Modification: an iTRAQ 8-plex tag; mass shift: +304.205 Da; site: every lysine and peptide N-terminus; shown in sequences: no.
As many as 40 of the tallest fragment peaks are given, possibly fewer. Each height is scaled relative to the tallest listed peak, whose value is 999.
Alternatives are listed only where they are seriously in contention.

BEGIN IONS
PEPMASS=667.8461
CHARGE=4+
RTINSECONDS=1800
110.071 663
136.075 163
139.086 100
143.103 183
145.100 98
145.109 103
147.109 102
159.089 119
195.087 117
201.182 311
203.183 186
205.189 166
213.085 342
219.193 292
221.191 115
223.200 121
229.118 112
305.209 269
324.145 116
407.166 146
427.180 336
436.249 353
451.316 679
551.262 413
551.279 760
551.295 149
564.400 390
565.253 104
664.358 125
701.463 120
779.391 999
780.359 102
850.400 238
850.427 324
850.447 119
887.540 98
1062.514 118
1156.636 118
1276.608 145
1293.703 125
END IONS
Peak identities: 779.391 (b4), 551.279 (b2), 451.316 (y1), 110.071 (immonium H), 564.400 (y2), 436.249 (b1), 213.085 (internal-PD), 427.180 (internal-PDVD), 850.427 (b5), 407.166 (internal-HGPD), 1276.608 (b9), 1293.703 (y8), 664.358 (b3), 701.463 (y3), 159.089 (immonium W), 1062.514 (b7), 1156.636 (y7), 195.087 (internal-HG), 324.145 (internal-WH), 229.118 (internal-DI), 887.540 (y4)
Putative IDs:
1. MDIDAPDVDVHGPDWHLK: firm
Formula: C105[13C]14H182N30[15N]2O35S
Calculated mass: 2667.3576 Da
Precursor mass error: -0.9 ppm
Share of listed intensity explained: 65%
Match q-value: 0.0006
From protein: AHNAK nucleoprotein (AHNAK, A0ABI8ARF9)
Taxon: Felis catus
Neutral mass: 2667.355 Da

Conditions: The origin of the sample is Felis catus. The sample: time: 7 days post-infection. Proteolytic enzyme: trypsin. Tandem mass spectra were obtained on TripleTOF 5600.